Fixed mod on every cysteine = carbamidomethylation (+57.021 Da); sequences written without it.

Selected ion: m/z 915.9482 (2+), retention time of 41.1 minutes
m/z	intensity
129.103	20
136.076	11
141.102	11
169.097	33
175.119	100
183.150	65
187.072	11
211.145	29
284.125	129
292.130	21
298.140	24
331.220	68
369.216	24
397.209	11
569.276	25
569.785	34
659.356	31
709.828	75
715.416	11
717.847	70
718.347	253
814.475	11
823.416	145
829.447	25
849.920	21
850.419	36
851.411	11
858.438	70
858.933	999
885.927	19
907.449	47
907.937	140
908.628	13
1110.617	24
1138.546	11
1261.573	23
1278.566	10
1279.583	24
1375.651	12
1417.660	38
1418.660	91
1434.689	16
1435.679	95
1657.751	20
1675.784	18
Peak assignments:
175.12  y1
331.22  y2
659.36  y5
569.28  y9++
1434.69  y12
717.85  y12++
858.44  y15++
187.07  b2
284.13  b3
397.21  b4
1417.66  y12-NH3
849.92  y15-NH3++
369.22  a4
850.42  y15-NH3++ 13C
Hits:
- DAPIPAEMFAEQAERR (99%)
Modified residues: none
Intensity explained: 22%
Cleavages seen: 8 of 15
Order taken from the database: P5-E7, M8-E11, Q12-E14

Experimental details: The material is from Burkholderia sp. H5.7(2011). Recorded for this sample: strain: SRS-46; genome: SAMN08567954; material: cells; treatment: untreated (no uranium); dose: 0 µM uranium; time: 1 day; medium: 4 M medium with 0.04% yeast extract. Proteins were cut into peptides with trypsin. MS/MS acquired on Q Exactive.